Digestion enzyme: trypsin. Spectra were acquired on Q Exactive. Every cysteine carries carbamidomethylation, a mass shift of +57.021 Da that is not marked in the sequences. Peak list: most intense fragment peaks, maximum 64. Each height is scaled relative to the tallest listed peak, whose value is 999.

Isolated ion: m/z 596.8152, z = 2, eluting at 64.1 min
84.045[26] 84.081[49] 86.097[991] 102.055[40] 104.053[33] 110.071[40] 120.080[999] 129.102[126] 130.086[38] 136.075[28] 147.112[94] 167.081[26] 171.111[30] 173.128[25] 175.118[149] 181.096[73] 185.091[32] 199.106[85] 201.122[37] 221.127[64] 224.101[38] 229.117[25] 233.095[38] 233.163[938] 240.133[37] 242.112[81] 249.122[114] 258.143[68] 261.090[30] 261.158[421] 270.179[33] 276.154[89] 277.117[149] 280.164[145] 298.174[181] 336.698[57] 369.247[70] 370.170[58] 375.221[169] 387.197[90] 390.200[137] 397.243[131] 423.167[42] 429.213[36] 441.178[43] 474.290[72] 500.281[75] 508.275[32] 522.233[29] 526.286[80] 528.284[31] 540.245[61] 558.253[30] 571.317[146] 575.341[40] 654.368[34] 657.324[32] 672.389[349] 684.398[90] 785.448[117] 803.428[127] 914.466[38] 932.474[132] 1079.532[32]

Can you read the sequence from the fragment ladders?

The 2+ precursor at m/z 596.8152 corresponds to a neutral mass of 1191.616 Da.

Start at 19.018 (water plus a proton) and follow the y series from the C-terminus:
y1 147.112: +128.094 = K
y2 276.154: +129.042 = E
y3 375.221: +99.067 = V
y4 474.290: +99.069 = V
y5 575.341: +101.051 = T
y6 672.389: +97.048 = P
y7 803.428: +131.039 = M
y8 932.474: +129.046 = E
y9 1079.532: +147.058 = F
Step from the last y ion to MH+: 113.09 = L/I

b fragments, read from the N-terminus, starting with one proton (1.007):
b2 261.158: +260.151 = possibly F + L/I
b3 390.200: +129.042 = E

Spectrum assigned to LFEMPTVVEK (calc. 1191.621 Da). The mass differences alone cannot distinguish L from I.

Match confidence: almost certain
Fragment annotation:
120.080,imm(F)
86.097,imm(L/I)
233.163,a2
261.158,b2
672.389,y6
298.174,internal-PTV
375.221,y3
277.117,internal-FE
280.164,internal-PTV-H2O
390.200,b3
932.474,y8
397.243,internal-PTVV
803.428,y7
129.102,y1-H2O
249.122,internal-FE-CO
147.112,y1
276.154,y2
199.106,internal-PT
526.286,internal-PTVVE
181.096,internal-PT-H2O
474.290,y4
258.143,y2-H2O
336.698,y6^2
84.081,imm(K-NH3)
575.341,y5
102.055,imm(E)
233.095,internal-EM-CO
130.086,y1-NH3
914.466,y8-H2O
201.122,internal-TV
429.213,internal-MPTV
104.053,imm(M)
1079.532,y9
171.111,internal-PT-CO
261.090,internal-EM
84.045,imm(E-H2O)
229.117,internal-VE
173.128,internal-TV-CO